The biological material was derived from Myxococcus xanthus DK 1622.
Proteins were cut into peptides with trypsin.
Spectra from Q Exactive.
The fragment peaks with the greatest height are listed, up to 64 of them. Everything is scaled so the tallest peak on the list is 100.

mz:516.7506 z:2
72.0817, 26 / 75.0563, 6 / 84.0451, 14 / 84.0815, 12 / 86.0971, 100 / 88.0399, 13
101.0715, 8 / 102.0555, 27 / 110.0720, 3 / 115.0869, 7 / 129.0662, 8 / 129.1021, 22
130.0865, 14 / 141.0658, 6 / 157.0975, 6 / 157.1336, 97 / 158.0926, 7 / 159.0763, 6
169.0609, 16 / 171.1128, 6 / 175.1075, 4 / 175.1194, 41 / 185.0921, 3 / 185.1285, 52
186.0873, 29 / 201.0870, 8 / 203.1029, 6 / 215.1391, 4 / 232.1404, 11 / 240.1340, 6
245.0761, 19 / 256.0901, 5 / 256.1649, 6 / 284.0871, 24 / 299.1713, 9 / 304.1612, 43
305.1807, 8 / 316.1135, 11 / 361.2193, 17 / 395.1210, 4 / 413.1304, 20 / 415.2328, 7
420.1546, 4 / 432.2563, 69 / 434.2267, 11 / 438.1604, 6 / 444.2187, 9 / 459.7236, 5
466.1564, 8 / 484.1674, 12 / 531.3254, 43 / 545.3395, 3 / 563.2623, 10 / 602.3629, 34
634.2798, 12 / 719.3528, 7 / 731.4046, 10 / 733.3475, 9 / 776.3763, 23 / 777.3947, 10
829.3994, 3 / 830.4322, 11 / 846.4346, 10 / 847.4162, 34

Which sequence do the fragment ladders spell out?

The precursor ion (m/z 516.7506, charge 2+) has a neutral mass of 1031.487 Da.

Start at 19.018 (water plus a proton) and follow the y series from the C-terminus:
y1 175.1194: +156.1016 = R
y3 361.2193: +186.0999 = a gap, perhaps S + V
y4 432.2563: +71.0370 = A
y5 531.3254: +99.0691 = V
y6 602.3629: +71.0375 = A
y7 731.4046: +129.0417 = E
y8 846.4346: +115.0300 = D
From the end of the y ladder to the whole peptide (MH+): 186.06 = a gap, perhaps W, or A + D, or E + G

Reading, N- to C-terminus: {186.06}DEAVA{186.0999}R (unresolved stretches are given as masses).

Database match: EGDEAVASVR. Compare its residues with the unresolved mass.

186.06 Da is EG, whose residues add up to 186.064.
186.0999 Da is SV, whose residues add up to 186.100.
Peptide mass: 1031.488 Da (calculated).

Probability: 99%
Ion assignments: immonium V at 72.0817 | immonium E-H2O at 84.0451 | immonium D at 88.0399 | a(1) at 102.0555 | y(1)-NH3 at 158.0926 | a(2) at 159.0763 | b(2)-H2O at 169.0609 | y(1) at 175.1194 | b(3)-H2O at 284.0871 | int(DEA) at 316.1135 | y(3) at 361.2193 | b(4)-H2O at 413.1304 | y(4)-NH3 at 415.2328 | y(4) at 432.2563 | b(5)-H2O at 484.1674 | y(5) at 531.3254 | y(6) at 602.3629 | y(7) at 731.4046 | y(8)-NH3 at 829.3994 | y(8) at 846.4346